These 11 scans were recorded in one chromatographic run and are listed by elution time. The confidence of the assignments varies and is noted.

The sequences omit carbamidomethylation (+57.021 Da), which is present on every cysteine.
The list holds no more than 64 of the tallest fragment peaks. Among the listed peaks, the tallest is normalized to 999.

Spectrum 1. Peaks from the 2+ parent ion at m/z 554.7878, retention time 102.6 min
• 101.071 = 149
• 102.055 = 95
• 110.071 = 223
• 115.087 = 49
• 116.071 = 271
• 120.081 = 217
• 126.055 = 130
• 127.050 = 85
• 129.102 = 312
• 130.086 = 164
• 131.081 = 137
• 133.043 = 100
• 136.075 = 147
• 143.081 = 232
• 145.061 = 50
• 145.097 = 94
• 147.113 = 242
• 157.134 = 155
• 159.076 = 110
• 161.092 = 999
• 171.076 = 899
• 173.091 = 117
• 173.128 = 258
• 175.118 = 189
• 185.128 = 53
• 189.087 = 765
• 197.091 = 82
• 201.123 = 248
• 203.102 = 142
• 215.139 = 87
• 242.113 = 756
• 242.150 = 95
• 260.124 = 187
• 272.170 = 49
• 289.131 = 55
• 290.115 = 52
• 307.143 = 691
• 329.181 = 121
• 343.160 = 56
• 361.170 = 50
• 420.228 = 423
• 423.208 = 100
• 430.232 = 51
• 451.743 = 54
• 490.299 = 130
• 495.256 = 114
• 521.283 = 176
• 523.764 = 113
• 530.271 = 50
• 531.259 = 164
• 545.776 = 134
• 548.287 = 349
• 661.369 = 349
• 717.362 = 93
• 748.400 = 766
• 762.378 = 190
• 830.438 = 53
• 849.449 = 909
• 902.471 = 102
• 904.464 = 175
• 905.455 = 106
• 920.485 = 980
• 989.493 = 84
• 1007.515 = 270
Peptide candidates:
1. TSATSLQICK, 99%
Fragment ions: 147.113 -> y1, 307.143 -> y2, 420.228 -> y3, 548.287 -> y4, 661.369 -> y5, 748.400 -> y6, 849.449 -> y7, 920.485 -> y8, 1007.515 -> y9, 189.087 -> b2, 260.124 -> b3, 361.170 -> b4, 129.102 -> y1-18, 130.086 -> y1-17, 289.131 -> y2-18, 290.115 -> y2-17, 530.271 -> y4-18, 531.259 -> y4-17, 902.471 -> y8-18, 451.743 -> y8-18^2+, 495.256 -> y9-18^2+, 171.076 -> b2-18, 242.113 -> b3-18, 343.160 -> b4-18, 161.092 -> a2, 545.776 -> prec-18^2+, 131.081 -> int(SA-28), 145.097 -> int(AT-28), 159.076 -> int(SA), 173.091 -> int(AT), 173.128 -> int(SL-28), 201.123 -> int(SL), 242.150 -> int(LQ), 329.181 -> int(SLQ), 430.232 -> int(TSLQ), 101.071 -> imm. Q, 133.043 -> imm. C(cam)

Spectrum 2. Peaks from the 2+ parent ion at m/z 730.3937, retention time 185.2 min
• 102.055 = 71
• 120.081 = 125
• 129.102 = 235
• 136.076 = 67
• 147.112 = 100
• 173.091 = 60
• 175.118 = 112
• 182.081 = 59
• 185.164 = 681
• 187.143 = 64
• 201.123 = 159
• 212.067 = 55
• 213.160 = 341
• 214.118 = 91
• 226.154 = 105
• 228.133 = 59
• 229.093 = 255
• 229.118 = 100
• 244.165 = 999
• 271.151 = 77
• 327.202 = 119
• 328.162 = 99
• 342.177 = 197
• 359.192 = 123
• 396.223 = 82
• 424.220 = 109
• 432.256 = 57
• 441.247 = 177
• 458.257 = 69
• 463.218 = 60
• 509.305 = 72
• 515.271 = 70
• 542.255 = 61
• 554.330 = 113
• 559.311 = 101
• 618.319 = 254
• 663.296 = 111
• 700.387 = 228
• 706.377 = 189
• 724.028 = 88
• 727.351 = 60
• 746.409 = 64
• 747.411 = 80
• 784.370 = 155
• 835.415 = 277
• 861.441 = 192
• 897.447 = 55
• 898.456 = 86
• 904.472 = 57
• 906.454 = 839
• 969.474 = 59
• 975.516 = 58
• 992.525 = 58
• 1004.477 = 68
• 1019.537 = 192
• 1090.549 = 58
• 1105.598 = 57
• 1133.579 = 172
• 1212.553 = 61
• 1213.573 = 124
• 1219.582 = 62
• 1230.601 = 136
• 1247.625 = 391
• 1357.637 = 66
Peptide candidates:
1. IVNNLAEFTVDPK, 99%
Fragment ions: 147.112 -> y1, 244.165 -> y2, 359.192 -> y3, 458.257 -> y4, 559.311 -> y5, 706.377 -> y6, 835.415 -> y7, 906.454 -> y8, 1019.537 -> y9, 1133.579 -> y10, 1247.625 -> y11, 213.160 -> b2, 327.202 -> b3, 441.247 -> b4, 554.330 -> b5, 129.102 -> y1-18, 226.154 -> y2-18, 1230.601 -> y11-17, 424.220 -> b4-17, 185.164 -> a2, 201.123 -> int(TV), 214.118 -> int(VN), 228.133 -> int(NL), 229.093 -> int(NN), 328.162 -> int(VNN), 342.177 -> int(NNL), 463.218 -> int(FTVD), 102.055 -> imm. E, 120.081 -> imm. F

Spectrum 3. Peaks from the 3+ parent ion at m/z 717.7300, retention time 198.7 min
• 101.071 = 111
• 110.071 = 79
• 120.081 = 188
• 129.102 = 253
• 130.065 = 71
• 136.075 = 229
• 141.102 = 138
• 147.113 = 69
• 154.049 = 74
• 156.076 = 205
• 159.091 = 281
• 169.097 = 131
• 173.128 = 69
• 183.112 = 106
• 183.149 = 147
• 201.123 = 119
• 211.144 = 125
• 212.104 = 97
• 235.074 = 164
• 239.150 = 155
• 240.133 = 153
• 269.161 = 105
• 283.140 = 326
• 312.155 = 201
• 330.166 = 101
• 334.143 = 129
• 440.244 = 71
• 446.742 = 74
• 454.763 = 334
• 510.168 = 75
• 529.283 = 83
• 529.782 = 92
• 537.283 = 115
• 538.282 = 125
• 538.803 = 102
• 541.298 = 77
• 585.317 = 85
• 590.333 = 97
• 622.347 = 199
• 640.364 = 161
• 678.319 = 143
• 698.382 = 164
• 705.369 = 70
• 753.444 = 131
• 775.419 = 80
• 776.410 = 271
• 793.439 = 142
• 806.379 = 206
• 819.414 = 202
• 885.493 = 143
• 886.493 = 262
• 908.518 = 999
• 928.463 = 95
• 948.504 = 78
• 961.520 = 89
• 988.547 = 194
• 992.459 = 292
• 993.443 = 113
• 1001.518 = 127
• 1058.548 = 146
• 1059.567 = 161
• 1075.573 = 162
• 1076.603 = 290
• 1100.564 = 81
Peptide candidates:
1. QKPPGVWPANPAPITQTVIH, 90%
Fragment ions: 156.076 -> y1, 269.161 -> y2, 698.382 -> y6, 908.518 -> y8, 454.763 -> y8^2+, 1076.603 -> y10, 538.803 -> y10^2+, 793.439 -> b7, 961.520 -> b9, 1075.573 -> b10, 538.282 -> b10^2+, 1059.567 -> y10-17, 622.347 -> y12-18^2+, 239.150 -> b2-18, 240.133 -> b2-17, 120.081 -> b2-18^2+, 169.097 -> b3-17^2+, 590.333 -> b6-17, 775.419 -> b7-18, 776.410 -> b7-17, 1058.548 -> b10-17, 529.283 -> b10-18^2+, 529.782 -> b10-17^2+, 101.071 -> a1, 173.128 -> int(TV-28), 183.112 -> int(TV-18), 183.149 -> int(PI-28), 201.123 -> int(TV), 211.144 -> int(PI), 212.104 -> int(NP), 283.140 -> int(PAN), 537.283 -> int(PPGVW), 541.298 -> int(PITQT), 640.364 -> int(PITQTV), 110.071 -> imm. H, 159.091 -> imm. W

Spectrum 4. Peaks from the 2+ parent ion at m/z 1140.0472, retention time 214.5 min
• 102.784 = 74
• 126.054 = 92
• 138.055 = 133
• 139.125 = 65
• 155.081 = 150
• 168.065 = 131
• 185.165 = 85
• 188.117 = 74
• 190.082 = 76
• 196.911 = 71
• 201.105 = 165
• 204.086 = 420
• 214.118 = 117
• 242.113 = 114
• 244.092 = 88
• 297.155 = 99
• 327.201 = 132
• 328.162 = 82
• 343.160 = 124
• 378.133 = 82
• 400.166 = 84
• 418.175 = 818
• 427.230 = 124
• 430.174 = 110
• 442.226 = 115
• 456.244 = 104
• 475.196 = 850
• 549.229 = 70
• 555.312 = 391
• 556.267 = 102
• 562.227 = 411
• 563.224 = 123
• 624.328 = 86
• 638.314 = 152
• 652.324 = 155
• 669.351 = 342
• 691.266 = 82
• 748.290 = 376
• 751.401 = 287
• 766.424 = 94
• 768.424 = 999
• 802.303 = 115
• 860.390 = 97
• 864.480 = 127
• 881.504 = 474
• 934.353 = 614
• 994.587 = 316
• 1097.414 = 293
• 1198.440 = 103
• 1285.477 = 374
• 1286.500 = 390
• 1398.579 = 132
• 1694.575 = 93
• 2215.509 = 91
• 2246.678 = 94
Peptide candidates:
1. IVENVNVIISTYGEGESGPMGN, 99%
Fragment ions: 190.082 -> y2, 418.175 -> y4, 475.196 -> y5, 562.227 -> y6, 691.266 -> y7, 748.290 -> y8, 934.353 -> y10, 1097.414 -> y11, 1285.477 -> y13, 1398.579 -> y14, 456.244 -> b4, 555.312 -> b5, 669.351 -> b6, 768.424 -> b7, 881.504 -> b8, 994.587 -> b9, 400.166 -> y4-18, 652.324 -> b6-17, 751.401 -> b7-17, 864.480 -> b8-17, 185.165 -> a2, 155.081 -> int(GP), 214.118 -> int(NV), 242.113 -> int(SGP), 244.092 -> int(EN), 327.201 -> int(NVI), 328.162 -> int(NVN), 343.160 -> int(VEN), 427.230 -> int(NVNV), 442.226 -> int(VENV)

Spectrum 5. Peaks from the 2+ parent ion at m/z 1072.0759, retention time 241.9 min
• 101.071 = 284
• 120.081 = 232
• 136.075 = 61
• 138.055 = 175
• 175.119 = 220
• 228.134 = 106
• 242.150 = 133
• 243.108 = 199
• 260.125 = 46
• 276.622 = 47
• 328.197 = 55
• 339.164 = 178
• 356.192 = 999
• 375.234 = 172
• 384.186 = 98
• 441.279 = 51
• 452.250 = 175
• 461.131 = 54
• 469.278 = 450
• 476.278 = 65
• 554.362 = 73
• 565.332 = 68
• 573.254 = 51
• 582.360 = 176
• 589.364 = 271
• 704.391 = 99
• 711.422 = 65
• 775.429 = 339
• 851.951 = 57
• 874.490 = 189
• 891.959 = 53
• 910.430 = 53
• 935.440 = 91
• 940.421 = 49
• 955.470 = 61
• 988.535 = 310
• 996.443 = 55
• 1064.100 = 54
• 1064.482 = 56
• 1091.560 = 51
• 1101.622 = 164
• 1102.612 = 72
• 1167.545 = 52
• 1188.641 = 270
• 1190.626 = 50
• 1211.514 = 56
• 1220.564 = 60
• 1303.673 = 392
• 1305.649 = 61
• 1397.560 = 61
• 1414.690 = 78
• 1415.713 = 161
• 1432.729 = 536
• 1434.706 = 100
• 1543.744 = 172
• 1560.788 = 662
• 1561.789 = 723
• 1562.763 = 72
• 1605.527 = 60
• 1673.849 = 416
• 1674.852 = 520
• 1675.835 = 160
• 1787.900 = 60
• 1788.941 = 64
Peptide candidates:
1. LNQLLQEDSLNVADLTSLR via the M+1 peak, 90%
Fragment ions: 175.119 -> y1, 375.234 -> y3, 476.278 -> y4, 589.364 -> y5, 704.391 -> y6, 775.429 -> y7, 874.490 -> y8, 988.535 -> y9, 1101.622 -> y10, 1188.641 -> y11, 1303.673 -> y12, 1432.729 -> y13, 1560.788 -> y14, 1673.849 -> y15, 228.134 -> b2, 356.192 -> b3, 469.278 -> b4, 582.360 -> b5, 1414.690 -> y13-18, 1415.713 -> y13-17, 1543.744 -> y14-17, 339.164 -> b3-17, 452.250 -> b4-17, 565.332 -> b5-17, 328.197 -> a3, 441.279 -> a4, 554.362 -> a5, 242.150 -> int(QL), 243.108 -> int(NQ), 101.071 -> imm. Q, 1561.789 -> y14 isotope, 1674.852 -> y15 isotope

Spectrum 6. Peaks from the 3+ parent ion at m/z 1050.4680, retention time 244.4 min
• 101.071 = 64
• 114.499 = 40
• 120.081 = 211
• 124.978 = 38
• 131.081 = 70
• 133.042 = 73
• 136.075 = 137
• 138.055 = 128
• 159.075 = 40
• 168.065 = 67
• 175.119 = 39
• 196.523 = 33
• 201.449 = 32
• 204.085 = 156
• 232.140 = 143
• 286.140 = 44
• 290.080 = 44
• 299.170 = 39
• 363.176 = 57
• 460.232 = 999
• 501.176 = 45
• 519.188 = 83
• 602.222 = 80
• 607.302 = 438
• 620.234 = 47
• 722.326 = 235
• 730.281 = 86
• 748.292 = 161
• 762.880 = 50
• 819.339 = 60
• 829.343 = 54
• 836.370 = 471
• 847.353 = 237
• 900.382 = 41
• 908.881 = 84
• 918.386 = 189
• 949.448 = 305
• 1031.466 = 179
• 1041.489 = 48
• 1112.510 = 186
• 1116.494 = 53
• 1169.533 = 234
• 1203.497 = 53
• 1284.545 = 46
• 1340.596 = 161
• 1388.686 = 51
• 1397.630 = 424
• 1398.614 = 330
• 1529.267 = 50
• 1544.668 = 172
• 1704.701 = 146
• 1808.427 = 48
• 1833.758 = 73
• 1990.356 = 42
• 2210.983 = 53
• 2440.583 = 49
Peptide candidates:
1. SAECATQVALDGIQ[+0.9840]CFGGNGYINDFPMGR, 70%
2. SAECATQVALDGIQCFGGNGYINDFPMGR via the M+1 peak, 30%
Fragment ions, assuming the first: 175.119 -> y1, 232.140 -> y2, 363.176 -> y3, 460.232 -> y4, 607.302 -> y5, 722.326 -> y6, 836.370 -> y7, 949.448 -> y8, 1112.510 -> y9, 1169.533 -> y10, 1340.596 -> y12, 1397.630 -> y13, 1544.668 -> y14, 1704.701 -> y15, 1833.758 -> y16, 1116.494 -> y20^2+, 159.075 -> b2, 519.188 -> b5, 620.234 -> b6, 748.292 -> b7, 847.353 -> b8, 918.386 -> b9, 1031.466 -> b10, 819.339 -> y7-17, 908.881 -> y16-17^2+, 501.176 -> b5-18, 602.222 -> b6-18, 730.281 -> b7-18, 829.343 -> b8-18, 900.382 -> b9-18, 131.081 -> a2, 286.140 -> int(LDG), 290.080 -> int(EC), 299.170 -> int(QVA), 101.071 -> imm. Q, 120.081 -> imm. F, 133.042 -> imm. C(cam), 136.075 -> imm. Y

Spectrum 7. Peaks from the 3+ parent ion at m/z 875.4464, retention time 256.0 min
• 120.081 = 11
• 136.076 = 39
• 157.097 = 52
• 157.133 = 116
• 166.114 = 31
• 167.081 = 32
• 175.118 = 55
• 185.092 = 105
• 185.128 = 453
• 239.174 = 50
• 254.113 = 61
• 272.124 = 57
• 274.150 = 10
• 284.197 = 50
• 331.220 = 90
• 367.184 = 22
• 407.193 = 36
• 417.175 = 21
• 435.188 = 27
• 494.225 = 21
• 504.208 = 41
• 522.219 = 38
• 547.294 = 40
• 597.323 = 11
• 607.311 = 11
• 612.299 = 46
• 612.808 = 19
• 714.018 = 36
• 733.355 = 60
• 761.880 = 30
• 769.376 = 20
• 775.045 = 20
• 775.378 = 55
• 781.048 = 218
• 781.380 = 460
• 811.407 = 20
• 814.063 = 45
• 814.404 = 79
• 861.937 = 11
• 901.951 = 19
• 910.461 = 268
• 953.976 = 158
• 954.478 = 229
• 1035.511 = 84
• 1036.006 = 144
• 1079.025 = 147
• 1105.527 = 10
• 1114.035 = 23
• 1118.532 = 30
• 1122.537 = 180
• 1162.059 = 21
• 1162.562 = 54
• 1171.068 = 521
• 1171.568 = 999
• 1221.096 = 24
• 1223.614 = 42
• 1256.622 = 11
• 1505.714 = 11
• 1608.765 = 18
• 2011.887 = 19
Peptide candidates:
1. IAVPSSYSPTVALDYVLDADTDRR, 99%
Fragment ions: 175.118 -> y1, 331.220 -> y2, 166.114 -> y2^2+, 547.294 -> y4, 274.150 -> y4^2+, 733.355 -> y6, 367.184 -> y6^2+, 1223.614 -> y10, 612.299 -> y10^2+, 761.880 -> y13^2+, 811.407 -> y14^2+, 861.937 -> y15^2+, 910.461 -> y16^2+, 953.976 -> y17^2+, 1035.511 -> y18^2+, 1079.025 -> y19^2+, 1122.537 -> y20^2+, 1171.068 -> y21^2+, 781.048 -> y21^3+, 185.128 -> b2, 284.197 -> b3, 1505.714 -> y13-17, 901.951 -> y16-17^2+, 1114.035 -> y20-17^2+, 1162.059 -> y21-18^2+, 1162.562 -> y21-17^2+, 157.133 -> a2, 157.097 -> int(PS-28), 167.081 -> int(PS-18), 185.092 -> int(PS), 254.113 -> int(PSS-18), 272.124 -> int(PSS), 435.188 -> int(PSSY), 522.219 -> int(PSSYS), 597.323 -> int(PTVALD), 136.076 -> imm. Y, 781.380 -> y21^3+ isotope, 954.478 -> y17^2+ isotope, 1036.006 -> y18^2+ isotope, 1171.568 -> y21^2+ isotope

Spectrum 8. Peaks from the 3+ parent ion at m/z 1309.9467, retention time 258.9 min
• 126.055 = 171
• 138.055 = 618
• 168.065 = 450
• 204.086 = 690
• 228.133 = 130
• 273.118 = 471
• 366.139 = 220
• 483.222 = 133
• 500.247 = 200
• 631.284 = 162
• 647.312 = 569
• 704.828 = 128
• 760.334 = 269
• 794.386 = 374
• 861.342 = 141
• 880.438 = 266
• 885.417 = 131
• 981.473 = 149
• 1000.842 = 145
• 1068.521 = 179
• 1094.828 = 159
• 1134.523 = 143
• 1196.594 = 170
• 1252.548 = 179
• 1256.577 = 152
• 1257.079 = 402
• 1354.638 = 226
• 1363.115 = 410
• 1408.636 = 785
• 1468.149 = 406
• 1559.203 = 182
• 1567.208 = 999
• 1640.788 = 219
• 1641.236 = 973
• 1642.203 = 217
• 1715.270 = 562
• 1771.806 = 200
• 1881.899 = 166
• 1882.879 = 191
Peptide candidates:
1. SANLNFFPTPNPDPFRDDPFTQPDQSTPSSFDSLK via the M+1 peak, 75%
2. SANLNFFPTPNPDPFRDDPFTQ[+0.9840]PDQSTPSSFDSLK, 10%
Fragment ions, assuming the first: 880.438 -> y8, 981.473 -> y9, 1068.521 -> y10, 1196.594 -> y11, 1408.636 -> y13, 704.828 -> y13^2+, 1881.899 -> y17, 1134.523 -> y20^2+, 1256.577 -> y22^2+, 1468.149 -> y26^2+, 1567.208 -> y28^2+, 1640.788 -> y29^2+, 273.118 -> b3, 500.247 -> b5, 647.312 -> b6, 794.386 -> b7, 760.334 -> y14-17^2+, 483.222 -> b5-17, 228.133 -> int(NL), 631.284 -> int(PFRDD), 1257.079 -> y22^2+ isotope

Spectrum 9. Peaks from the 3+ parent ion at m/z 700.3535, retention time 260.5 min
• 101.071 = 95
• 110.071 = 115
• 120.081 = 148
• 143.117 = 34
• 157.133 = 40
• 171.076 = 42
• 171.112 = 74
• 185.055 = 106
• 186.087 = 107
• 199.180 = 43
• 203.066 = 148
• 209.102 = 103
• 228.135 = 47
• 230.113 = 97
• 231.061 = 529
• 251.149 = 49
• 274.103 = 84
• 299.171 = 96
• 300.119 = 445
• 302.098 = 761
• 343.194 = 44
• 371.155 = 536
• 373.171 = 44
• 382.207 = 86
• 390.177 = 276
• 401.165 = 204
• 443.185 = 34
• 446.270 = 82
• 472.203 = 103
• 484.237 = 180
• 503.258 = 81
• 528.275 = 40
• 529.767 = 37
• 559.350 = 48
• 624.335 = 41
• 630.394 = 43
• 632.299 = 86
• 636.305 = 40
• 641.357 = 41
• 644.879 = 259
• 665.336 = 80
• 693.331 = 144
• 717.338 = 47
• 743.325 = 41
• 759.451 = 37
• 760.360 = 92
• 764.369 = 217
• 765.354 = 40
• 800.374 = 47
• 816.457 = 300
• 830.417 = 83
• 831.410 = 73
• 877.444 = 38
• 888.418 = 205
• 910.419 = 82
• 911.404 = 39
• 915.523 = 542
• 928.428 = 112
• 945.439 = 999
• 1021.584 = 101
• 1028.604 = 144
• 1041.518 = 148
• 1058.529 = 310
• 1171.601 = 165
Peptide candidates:
1. DDAVANLTQLIGGAQELHAY, 99%
Fragment ions: 390.177 -> y3, 503.258 -> y4, 632.299 -> y5, 760.360 -> y6, 888.418 -> y8, 945.439 -> y9, 1058.529 -> y10, 529.767 -> y10^2+, 1171.601 -> y11, 231.061 -> b2, 302.098 -> b3, 401.165 -> b4, 472.203 -> b5, 800.374 -> b8, 928.428 -> b9, 1041.518 -> b10, 743.325 -> y6-17, 910.419 -> b9-18, 911.404 -> b9-17, 203.066 -> a2, 274.103 -> a3, 373.171 -> a4, 143.117 -> int(AV-28), 171.112 -> int(AV), 186.087 -> int(AN), 209.102 -> int(HA), 228.135 -> int(NL), 230.113 -> int(TQ), 251.149 -> int(LH), 299.171 -> int(ANL), 343.194 -> int(LTQ), 101.071 -> imm. Q, 110.071 -> imm. H

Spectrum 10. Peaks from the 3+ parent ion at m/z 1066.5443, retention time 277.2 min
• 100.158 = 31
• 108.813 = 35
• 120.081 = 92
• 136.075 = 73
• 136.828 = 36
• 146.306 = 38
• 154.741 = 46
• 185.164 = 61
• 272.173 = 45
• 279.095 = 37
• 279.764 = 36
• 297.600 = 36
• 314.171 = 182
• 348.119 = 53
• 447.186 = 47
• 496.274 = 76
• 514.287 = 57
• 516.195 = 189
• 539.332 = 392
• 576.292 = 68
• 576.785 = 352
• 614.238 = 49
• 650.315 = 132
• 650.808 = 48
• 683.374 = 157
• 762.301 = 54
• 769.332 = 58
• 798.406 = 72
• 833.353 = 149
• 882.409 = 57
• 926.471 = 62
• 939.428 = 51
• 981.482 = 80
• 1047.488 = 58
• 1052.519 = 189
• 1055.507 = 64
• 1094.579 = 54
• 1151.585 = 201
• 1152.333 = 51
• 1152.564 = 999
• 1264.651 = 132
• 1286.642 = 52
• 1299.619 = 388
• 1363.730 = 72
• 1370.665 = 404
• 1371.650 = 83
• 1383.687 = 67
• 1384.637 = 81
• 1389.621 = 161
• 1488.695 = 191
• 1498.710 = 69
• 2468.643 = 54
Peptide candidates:
1. LVPSSEDPGVLGIVYDSVAFPEQDGSPPGLR, 90%
Fragment ions: 539.332 -> y5, 683.374 -> y7, 798.406 -> y8, 926.471 -> y9, 1055.507 -> y10, 1152.564 -> y11, 576.785 -> y11^2+, 1299.619 -> y12, 650.315 -> y12^2+, 1370.665 -> y13, 1052.519 -> y20^2+, 882.409 -> b9, 981.482 -> b10, 1094.579 -> b11, 1151.585 -> b12, 1264.651 -> b13, 1363.730 -> b14, 185.164 -> a2, 279.095 -> int(YD), 516.195 -> int(PSSED), 614.238 -> int(PEQDGS), 120.081 -> imm. F, 136.075 -> imm. Y

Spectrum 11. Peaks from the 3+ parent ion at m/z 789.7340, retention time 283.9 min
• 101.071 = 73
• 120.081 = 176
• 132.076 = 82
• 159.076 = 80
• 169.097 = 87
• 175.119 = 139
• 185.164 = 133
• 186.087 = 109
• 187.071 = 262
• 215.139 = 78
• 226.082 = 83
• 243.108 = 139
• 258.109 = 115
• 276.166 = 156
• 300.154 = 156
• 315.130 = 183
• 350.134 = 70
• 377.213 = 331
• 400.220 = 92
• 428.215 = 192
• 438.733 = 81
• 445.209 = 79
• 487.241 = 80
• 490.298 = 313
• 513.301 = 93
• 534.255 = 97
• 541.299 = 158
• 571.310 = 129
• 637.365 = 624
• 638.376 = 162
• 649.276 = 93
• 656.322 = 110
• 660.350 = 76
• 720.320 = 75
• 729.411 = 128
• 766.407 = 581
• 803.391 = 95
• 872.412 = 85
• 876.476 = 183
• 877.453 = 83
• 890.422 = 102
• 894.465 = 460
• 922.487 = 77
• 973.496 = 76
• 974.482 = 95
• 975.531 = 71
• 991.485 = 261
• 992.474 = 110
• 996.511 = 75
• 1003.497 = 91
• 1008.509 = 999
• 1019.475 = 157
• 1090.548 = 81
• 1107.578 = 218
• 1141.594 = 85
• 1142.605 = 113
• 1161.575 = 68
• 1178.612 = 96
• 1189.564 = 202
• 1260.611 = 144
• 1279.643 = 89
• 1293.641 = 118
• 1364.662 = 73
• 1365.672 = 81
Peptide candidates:
1. GAGELLDFSLADAVNQEFLTTR, 99%
Fragment ions: 175.119 -> y1, 276.166 -> y2, 377.213 -> y3, 490.298 -> y4, 637.365 -> y5, 766.407 -> y6, 894.465 -> y7, 1008.509 -> y8, 1107.578 -> y9, 1178.612 -> y10, 1293.641 -> y11, 186.087 -> b3, 315.130 -> b4, 428.215 -> b5, 541.299 -> b6, 656.322 -> b7, 803.391 -> b8, 890.422 -> b9, 1189.564 -> b12, 1260.611 -> b13, 438.733 -> y7-18^2+, 991.485 -> y8-17, 1090.548 -> y9-17, 872.412 -> b9-18, 101.071 -> a2, 400.220 -> a5, 513.301 -> a6, 1161.575 -> a12, 159.076 -> int(GE-28), 187.071 -> int(GE), 215.139 -> int(LT), 243.108 -> int(NQ), 258.109 -> int(QE), 300.154 -> int(GEL), 350.134 -> int(DFS), 120.081 -> imm. F

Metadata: Derived from Homo sapiens. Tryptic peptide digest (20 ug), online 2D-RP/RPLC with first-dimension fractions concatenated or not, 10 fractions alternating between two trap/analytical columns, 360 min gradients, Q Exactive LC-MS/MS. Spectra were acquired by HCD fragmentation.